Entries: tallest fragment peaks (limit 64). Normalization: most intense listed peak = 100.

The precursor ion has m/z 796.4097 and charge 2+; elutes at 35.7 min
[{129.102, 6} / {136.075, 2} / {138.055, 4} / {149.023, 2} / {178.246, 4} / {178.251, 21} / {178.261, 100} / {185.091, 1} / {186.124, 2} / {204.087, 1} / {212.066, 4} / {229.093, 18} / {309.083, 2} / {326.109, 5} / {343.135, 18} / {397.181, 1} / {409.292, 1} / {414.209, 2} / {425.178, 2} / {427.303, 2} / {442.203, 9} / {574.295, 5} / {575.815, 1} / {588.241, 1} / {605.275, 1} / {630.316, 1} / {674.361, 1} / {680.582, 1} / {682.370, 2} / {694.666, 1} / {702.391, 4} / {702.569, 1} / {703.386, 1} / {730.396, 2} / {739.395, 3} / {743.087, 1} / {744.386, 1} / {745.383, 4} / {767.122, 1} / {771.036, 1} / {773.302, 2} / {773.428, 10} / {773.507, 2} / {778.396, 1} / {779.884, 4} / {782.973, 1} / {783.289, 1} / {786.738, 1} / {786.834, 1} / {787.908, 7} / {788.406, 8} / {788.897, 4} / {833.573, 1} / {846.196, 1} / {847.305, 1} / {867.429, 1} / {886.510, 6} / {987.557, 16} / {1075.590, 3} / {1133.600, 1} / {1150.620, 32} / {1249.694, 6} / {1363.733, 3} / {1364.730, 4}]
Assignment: NNNVYTIAKRNVEG
Certainty: 99%
Close rivals: none
Molecular formula: C67H110N22O23
Backbone bonds with an ion: 9 of 13
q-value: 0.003
Order not shown by the fragments: R10-G14
Ion assignments: 136.075 is Imm-Y, 212.066 is b2-NH3, 229.093 is b2, 326.109 is b3-NH3, 343.135 is b3, 414.209 is a4, 425.178 is b4-NH3, 442.203 is b4, 574.295 is y5, 575.815 is y10++, 588.241 is b5-NH3, 605.275 is b5, 682.370 is y12++, 702.391 is y6, 739.395 is y13++, 773.428 is y7, 787.908 is precursor-NH3++, 788.406 is precursor-NH3++ isotope, 886.510 is y8, 987.557 is y9, 1133.600 is y10-NH3, 1150.620 is y10, 1249.694 is y11, 1363.733 is y12, 1364.730 is y12 isotope

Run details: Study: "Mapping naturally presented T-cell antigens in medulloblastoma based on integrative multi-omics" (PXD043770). Taxonomy: Homo sapiens. The sample: material: brain tumor tissue; clinical group: medulloblastoma; extract: HLA class II immunoprecipitation (Tü39 and L243). The peptides under study were measured in the absence of a protease digestion step. Spectra from Orbitrap Fusion Lumos, fragmentation method HCD.